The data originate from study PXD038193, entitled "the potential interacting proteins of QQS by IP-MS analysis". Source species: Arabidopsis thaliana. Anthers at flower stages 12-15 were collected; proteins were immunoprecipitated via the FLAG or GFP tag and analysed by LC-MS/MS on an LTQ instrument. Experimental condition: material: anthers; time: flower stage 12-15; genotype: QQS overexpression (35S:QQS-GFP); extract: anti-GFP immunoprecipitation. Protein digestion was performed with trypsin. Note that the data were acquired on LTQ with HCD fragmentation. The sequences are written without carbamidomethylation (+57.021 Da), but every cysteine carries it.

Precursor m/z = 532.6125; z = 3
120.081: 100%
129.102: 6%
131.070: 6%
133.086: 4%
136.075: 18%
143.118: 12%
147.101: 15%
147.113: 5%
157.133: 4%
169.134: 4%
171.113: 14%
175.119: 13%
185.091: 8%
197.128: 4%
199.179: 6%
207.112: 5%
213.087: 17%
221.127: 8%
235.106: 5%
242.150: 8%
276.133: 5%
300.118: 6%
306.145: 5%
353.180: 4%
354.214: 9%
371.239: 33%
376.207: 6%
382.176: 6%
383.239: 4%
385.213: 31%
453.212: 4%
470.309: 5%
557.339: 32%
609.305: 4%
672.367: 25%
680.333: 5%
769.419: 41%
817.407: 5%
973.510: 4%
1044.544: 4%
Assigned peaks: 120.08 -> Imm-F; 769.42 -> y7; 371.24 -> y3; 557.34 -> y5; 385.21 -> y7++; 672.37 -> y6; 136.08 -> Imm-Y; 213.09 -> int PD; 171.11 -> b2; 175.12 -> y1; 143.12 -> a2; 354.21 -> y3-NH3; 185.09 -> int PD-CO; 242.15 -> b3; 300.12 -> int PDS; 382.18 -> int AYF; 376.21 -> y7-H2O++; 470.31 -> y4; 276.13 -> int FAG; 680.33 -> b7; 235.11 -> int AY; 306.15 -> int AAY; 207.11 -> int AY-CO; 197.13 -> int VP; 1044.54 -> y10; 453.21 -> int AAYF; 973.51 -> y9; 169.13 -> int VP-CO
Match: VAAYFAGFPDSVPVR (confidence 0.99)
Modified residues: none
Calculated mass: 1594.8144 Da
Error: +0.8 ppm
Explained intensity: 85%
Cleavages seen: 11 of 14
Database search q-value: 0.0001
Order taken from the database: V1-A2, Y4-F5, P13-V14